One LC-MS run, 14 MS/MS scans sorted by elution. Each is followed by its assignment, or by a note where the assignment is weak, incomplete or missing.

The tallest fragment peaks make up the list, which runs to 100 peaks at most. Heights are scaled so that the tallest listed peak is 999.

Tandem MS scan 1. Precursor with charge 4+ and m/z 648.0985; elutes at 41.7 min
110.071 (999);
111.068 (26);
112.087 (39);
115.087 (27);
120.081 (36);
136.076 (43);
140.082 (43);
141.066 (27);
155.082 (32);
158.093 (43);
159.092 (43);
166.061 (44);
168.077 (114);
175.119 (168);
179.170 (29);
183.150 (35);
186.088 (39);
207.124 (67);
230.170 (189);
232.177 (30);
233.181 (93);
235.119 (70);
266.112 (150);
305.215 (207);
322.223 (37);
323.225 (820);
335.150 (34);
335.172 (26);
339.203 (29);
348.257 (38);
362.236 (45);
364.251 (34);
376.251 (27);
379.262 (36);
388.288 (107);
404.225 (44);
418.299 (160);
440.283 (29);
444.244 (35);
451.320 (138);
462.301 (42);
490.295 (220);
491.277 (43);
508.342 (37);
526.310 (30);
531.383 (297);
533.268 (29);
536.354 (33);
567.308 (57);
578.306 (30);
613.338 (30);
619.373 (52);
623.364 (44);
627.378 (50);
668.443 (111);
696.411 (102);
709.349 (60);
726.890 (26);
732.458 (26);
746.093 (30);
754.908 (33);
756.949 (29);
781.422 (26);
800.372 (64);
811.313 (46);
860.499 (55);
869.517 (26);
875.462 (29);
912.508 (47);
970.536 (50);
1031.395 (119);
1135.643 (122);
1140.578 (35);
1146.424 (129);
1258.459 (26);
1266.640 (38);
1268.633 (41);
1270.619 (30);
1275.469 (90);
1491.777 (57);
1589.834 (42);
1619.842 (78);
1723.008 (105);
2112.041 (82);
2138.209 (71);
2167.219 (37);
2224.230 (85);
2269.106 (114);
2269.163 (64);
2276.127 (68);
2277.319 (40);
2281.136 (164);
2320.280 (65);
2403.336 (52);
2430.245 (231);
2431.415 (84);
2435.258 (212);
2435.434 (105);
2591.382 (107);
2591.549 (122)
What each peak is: none
Suggested sequence: unidentified

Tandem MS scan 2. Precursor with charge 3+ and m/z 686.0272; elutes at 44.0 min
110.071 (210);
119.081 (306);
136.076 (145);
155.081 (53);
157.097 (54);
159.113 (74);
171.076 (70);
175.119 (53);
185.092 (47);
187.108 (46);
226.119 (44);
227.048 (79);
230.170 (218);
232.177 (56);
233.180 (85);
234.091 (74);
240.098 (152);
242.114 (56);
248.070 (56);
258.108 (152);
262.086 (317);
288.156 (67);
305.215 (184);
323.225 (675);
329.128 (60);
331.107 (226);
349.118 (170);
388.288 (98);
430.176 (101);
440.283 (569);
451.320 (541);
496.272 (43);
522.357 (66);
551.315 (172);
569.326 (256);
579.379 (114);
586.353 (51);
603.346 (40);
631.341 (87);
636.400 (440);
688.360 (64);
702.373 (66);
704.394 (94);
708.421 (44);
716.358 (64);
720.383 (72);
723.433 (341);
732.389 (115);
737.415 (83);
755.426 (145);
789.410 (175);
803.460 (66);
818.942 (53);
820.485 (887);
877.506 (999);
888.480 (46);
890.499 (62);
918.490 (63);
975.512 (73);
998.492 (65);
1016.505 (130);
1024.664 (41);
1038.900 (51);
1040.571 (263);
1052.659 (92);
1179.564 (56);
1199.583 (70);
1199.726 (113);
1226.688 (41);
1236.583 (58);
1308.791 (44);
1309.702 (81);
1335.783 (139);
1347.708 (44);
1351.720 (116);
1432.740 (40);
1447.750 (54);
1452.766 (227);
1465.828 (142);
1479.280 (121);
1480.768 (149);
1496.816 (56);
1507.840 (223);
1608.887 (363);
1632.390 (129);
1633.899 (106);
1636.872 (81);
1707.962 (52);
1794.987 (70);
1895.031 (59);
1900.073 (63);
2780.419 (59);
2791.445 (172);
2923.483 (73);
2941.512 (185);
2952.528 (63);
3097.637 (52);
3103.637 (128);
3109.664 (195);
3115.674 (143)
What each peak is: none
Suggested sequence: none found

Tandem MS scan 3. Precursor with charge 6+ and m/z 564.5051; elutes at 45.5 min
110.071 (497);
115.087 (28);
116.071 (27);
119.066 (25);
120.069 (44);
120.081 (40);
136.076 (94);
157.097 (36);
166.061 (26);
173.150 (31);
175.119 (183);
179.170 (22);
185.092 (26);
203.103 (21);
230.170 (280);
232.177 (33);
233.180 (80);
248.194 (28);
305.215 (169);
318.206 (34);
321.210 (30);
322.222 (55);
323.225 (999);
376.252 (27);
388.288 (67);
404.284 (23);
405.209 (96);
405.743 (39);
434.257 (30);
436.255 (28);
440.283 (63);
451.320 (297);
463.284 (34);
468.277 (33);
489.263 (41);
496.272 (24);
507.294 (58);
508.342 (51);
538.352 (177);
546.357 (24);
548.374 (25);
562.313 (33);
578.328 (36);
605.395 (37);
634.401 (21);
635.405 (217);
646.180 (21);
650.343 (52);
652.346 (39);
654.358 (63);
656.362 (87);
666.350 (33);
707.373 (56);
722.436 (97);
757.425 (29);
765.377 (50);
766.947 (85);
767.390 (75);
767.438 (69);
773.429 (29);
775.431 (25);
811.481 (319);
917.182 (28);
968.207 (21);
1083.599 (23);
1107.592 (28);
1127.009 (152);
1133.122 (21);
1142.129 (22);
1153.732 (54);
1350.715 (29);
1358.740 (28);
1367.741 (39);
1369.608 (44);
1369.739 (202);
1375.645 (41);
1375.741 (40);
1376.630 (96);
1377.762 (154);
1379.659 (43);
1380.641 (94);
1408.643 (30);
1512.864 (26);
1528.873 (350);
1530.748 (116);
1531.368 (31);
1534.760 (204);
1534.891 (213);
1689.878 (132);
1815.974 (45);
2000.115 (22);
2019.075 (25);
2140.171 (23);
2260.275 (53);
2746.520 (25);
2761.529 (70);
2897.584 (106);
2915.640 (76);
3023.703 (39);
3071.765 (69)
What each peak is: none
Suggested sequence: unassigned

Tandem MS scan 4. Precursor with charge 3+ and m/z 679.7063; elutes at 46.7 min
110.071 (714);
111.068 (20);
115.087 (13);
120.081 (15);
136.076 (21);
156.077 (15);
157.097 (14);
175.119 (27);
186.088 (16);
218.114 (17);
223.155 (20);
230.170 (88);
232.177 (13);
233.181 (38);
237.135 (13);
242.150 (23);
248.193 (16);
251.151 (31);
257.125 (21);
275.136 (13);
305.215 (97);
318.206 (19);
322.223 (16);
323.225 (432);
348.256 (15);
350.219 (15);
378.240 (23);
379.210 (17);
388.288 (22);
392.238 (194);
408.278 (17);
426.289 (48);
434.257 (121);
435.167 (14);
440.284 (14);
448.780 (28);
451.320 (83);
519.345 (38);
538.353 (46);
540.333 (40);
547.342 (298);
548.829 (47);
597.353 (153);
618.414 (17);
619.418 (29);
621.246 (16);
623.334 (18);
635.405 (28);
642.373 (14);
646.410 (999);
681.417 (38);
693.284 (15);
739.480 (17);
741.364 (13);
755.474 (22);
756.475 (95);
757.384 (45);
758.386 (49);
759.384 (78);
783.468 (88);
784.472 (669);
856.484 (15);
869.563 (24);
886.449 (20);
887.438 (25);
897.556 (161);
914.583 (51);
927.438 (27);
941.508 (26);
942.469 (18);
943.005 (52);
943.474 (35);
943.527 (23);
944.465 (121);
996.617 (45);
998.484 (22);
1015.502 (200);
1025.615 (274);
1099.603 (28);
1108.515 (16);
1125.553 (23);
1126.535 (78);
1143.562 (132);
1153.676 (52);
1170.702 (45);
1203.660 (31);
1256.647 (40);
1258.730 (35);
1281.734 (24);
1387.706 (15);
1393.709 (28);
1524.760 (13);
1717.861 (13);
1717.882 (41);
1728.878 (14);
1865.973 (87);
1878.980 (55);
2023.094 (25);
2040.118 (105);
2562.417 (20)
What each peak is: none
Suggested sequence: unidentified

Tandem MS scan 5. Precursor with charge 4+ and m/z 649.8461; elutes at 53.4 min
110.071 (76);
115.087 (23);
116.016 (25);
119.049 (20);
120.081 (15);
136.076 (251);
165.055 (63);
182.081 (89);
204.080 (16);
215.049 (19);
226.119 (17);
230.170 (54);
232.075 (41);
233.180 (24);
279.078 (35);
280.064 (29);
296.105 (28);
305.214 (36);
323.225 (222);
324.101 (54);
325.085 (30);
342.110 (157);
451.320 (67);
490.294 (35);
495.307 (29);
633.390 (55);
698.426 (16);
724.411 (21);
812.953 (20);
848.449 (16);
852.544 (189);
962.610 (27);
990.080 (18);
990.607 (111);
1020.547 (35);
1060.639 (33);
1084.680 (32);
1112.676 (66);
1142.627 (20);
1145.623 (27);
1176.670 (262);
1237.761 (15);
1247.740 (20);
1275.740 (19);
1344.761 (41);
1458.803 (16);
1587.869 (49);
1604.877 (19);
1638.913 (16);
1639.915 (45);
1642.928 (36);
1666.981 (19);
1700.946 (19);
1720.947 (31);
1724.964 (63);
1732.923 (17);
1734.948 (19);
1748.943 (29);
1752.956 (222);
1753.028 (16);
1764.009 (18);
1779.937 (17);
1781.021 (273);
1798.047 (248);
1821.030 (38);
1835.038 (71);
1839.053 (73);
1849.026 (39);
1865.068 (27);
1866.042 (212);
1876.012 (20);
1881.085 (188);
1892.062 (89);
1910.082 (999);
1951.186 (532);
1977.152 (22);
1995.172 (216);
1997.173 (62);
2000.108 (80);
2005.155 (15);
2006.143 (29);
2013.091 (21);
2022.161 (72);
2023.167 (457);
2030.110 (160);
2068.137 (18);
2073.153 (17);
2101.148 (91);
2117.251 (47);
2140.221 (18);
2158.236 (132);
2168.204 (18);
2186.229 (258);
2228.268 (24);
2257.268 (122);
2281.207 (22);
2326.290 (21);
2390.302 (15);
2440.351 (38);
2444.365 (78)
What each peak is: none
Suggested sequence: not identified

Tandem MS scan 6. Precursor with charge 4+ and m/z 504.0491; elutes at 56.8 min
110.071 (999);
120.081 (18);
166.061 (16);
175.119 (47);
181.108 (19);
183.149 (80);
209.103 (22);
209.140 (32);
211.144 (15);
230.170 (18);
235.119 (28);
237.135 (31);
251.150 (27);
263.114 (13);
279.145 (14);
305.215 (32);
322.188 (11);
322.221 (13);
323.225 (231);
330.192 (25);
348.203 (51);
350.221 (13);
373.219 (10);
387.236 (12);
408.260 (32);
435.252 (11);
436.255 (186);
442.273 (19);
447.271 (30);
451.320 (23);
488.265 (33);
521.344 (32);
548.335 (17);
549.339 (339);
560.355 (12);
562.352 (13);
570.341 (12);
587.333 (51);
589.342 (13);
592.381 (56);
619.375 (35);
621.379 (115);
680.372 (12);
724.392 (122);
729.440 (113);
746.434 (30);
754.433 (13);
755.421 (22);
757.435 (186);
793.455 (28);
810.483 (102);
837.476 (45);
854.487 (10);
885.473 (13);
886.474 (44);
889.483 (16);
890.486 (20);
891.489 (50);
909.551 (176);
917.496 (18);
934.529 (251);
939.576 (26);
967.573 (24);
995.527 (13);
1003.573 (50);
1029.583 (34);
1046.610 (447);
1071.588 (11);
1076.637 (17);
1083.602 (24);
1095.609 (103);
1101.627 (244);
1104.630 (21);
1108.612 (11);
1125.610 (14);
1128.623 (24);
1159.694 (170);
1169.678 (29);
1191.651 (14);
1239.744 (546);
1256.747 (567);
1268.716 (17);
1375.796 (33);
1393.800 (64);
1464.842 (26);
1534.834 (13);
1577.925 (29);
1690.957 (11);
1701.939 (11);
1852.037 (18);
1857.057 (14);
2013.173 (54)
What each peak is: none
Suggested sequence: no peptide assigned

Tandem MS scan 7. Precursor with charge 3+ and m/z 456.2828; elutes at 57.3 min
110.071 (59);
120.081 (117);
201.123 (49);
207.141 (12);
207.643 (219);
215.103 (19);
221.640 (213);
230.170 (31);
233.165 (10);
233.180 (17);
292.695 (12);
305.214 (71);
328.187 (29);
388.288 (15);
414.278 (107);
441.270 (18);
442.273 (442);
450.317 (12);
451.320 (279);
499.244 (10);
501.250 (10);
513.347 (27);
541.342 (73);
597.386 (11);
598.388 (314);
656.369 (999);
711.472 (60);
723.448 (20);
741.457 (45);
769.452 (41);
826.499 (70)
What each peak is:
y1 451.320
y2 598.388
b5 769.452
b2-18 441.270
a5 741.457
imm(F) 120.081
tag ion 305.214
Suggested sequence: (tmtpro)-GPNPVFK(tmtpro)
Certainty: speculative, 30%

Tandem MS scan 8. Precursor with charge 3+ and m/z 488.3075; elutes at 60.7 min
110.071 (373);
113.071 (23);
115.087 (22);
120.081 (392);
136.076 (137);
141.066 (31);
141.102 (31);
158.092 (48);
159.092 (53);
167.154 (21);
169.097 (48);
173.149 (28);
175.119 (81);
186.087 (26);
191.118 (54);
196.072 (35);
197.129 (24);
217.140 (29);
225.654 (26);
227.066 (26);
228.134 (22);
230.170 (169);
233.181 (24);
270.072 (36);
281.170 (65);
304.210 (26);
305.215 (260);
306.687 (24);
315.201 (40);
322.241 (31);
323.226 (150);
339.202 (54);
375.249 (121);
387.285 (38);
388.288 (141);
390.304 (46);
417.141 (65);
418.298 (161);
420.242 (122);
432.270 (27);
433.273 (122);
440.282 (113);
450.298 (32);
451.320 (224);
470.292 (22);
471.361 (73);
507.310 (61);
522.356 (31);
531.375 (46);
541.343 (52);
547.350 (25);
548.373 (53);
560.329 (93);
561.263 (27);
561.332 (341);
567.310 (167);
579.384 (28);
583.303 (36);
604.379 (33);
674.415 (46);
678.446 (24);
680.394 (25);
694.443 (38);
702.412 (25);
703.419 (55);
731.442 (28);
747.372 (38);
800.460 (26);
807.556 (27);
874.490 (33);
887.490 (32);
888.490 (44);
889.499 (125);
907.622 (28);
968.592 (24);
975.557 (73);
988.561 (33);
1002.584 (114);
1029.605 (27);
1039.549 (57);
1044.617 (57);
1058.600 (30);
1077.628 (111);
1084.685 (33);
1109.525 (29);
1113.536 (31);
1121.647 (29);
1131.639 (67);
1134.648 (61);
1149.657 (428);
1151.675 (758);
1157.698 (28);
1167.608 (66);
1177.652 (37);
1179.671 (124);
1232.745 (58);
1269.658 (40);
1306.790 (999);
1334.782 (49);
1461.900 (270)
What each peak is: none
Suggested sequence: not identified

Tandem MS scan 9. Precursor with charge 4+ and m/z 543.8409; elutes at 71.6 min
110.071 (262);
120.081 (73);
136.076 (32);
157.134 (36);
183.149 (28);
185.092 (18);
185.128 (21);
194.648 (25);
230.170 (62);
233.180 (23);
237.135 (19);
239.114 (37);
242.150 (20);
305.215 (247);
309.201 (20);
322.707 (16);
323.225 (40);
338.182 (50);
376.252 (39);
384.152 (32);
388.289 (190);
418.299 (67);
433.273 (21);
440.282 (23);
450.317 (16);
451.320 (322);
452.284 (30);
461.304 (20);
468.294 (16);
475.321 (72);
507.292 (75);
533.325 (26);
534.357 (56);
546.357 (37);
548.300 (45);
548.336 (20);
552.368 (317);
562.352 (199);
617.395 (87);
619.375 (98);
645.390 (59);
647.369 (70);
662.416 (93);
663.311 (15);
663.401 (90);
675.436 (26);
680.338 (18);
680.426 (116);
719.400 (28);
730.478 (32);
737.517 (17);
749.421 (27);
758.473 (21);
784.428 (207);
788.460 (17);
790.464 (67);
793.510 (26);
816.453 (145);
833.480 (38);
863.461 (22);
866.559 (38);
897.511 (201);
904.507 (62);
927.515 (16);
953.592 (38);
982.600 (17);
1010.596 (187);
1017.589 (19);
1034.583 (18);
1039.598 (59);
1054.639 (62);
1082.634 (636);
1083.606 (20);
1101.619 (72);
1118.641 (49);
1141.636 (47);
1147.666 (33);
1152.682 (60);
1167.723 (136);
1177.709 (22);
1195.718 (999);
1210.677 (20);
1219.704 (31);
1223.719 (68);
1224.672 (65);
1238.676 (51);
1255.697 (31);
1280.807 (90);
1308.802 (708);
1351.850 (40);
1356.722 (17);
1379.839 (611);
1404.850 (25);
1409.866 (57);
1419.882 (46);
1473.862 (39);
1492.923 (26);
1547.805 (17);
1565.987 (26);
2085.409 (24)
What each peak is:
y1 451.320
y2 552.368
y3 680.426
y4 793.510
b1 737.517
b2 866.559
b3 953.592
b4 1082.634
b5 1195.718
b6 1308.802
b7 1379.839
b8 1492.923
y2-18 534.357
y3-18 662.416
y3-17 663.401
y9-17^2 645.390
b3-18^2 468.294
b5-18 1177.709
a4 1054.639
a5 1167.723
a6 1280.807
a7 1351.850
internal-LA-28 157.134
internal-LA 185.128
internal-LQ 242.150
tag ion 305.215
Suggested sequence: (tmtpro)-K(tmtpro)ESELLALQTK(tmtpro)
Certainty: good, 90%
Close rivals: (tmtpro)-K(tmtpro)DTELLALQTK(tmtpro) - speculative, 5%
The fragments do not clearly separate these candidates.

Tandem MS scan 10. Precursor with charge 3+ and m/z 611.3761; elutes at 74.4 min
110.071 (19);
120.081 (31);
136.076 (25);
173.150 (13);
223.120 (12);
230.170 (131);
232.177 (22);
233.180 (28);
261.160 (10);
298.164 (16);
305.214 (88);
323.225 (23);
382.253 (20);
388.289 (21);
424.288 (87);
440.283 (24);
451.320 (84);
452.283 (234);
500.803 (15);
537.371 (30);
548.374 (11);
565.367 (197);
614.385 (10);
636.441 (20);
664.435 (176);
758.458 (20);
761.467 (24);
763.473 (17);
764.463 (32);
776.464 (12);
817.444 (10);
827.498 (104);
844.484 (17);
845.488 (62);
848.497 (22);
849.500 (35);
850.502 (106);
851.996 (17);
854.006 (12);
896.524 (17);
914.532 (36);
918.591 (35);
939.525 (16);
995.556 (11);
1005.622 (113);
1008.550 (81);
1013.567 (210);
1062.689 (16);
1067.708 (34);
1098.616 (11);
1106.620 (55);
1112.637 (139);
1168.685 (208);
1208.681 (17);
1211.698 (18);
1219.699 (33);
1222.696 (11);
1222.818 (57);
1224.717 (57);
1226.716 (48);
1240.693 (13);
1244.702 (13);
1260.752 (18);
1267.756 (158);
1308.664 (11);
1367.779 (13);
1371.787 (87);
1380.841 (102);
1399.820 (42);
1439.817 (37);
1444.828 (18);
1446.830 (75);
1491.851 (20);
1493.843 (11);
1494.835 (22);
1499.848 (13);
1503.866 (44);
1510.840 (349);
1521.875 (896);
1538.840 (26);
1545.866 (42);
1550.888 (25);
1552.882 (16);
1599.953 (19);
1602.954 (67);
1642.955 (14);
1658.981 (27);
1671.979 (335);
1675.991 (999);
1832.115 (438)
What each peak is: none
Suggested sequence: not identified

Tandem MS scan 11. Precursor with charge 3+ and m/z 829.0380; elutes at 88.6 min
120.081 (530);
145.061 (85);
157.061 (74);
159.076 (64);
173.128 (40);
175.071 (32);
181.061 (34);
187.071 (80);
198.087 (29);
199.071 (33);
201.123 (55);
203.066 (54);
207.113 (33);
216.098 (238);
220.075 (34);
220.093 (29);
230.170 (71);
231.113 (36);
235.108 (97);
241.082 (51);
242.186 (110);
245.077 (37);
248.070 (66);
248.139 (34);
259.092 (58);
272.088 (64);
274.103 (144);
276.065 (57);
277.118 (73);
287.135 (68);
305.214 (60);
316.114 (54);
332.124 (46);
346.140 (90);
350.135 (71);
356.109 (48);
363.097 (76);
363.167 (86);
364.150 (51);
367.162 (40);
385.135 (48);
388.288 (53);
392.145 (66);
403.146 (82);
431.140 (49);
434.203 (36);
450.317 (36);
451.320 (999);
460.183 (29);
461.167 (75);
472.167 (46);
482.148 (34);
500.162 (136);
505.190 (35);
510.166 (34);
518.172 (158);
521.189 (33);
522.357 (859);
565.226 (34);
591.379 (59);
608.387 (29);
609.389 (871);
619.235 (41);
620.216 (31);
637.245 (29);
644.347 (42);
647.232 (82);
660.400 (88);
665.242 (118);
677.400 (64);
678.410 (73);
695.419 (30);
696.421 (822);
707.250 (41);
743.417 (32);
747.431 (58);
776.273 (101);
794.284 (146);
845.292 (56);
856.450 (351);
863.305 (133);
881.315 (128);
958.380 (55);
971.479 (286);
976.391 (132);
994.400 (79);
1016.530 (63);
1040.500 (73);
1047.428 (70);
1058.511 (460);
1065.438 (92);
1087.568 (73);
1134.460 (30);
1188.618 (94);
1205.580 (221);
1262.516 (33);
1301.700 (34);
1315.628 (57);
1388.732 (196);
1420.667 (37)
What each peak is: none
Suggested sequence: not identified

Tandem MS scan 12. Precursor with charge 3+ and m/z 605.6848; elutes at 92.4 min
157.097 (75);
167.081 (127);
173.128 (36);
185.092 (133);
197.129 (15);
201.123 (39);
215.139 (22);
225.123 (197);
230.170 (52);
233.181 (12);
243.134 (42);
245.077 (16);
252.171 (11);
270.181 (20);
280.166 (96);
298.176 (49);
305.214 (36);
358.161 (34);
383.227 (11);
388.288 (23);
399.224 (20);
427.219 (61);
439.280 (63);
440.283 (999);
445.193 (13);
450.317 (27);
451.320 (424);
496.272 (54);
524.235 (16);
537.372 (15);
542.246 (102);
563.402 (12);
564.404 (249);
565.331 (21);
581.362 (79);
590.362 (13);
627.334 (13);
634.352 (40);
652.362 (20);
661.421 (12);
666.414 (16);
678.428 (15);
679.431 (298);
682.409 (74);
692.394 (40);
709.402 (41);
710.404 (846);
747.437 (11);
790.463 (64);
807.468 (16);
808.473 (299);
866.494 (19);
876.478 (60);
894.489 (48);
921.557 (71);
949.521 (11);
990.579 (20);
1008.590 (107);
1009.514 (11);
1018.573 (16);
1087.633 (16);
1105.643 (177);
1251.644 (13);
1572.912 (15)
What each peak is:
y1 451.320
y2 564.404
y5 921.557
b2 581.362
b5 894.489
b8 1251.644
b4-18 747.437
b5-18 876.478
a5 866.494
tag ion 305.214
Suggested sequence: (tmtpro)-LYSPEEEVLK(tmtpro)
Certainty: fair, 65%

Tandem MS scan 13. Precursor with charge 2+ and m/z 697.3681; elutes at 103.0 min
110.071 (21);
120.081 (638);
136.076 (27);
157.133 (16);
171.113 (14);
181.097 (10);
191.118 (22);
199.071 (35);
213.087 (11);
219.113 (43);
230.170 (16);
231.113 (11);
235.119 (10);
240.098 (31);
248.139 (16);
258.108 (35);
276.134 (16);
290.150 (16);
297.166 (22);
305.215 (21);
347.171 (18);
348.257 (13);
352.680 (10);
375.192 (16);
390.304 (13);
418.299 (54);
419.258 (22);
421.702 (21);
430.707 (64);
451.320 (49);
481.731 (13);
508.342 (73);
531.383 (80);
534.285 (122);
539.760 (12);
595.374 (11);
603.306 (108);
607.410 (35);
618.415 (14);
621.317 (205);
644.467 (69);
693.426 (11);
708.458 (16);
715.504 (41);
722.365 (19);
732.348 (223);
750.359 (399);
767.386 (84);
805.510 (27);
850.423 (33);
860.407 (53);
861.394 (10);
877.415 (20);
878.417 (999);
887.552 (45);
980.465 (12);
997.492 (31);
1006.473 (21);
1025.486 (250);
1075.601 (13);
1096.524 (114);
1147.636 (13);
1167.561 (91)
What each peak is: none
Suggested sequence: unknown

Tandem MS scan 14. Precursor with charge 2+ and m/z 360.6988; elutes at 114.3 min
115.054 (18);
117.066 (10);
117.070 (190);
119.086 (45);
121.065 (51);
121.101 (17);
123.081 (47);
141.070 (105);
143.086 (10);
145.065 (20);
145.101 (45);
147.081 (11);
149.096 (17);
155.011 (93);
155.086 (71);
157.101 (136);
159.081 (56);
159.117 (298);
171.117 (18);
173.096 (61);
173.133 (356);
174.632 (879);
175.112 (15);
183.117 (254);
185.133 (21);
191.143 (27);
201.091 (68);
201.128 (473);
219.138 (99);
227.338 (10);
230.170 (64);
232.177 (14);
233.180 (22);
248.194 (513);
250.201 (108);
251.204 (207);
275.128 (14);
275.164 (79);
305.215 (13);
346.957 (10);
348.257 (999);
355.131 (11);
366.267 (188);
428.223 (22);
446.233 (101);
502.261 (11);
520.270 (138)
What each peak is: none
Suggested sequence: unidentified

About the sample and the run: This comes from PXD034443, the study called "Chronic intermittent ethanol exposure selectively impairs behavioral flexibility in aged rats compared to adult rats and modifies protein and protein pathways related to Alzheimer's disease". The biological material was derived from Rattus norvegicus. Experimental condition: material: hippocampus; time: young adult (8 weeks old at start); tmt mix: ethanol gavage and water gavage rats; fraction: 9. Protease used: trypsin. Measured on Q Exactive HF.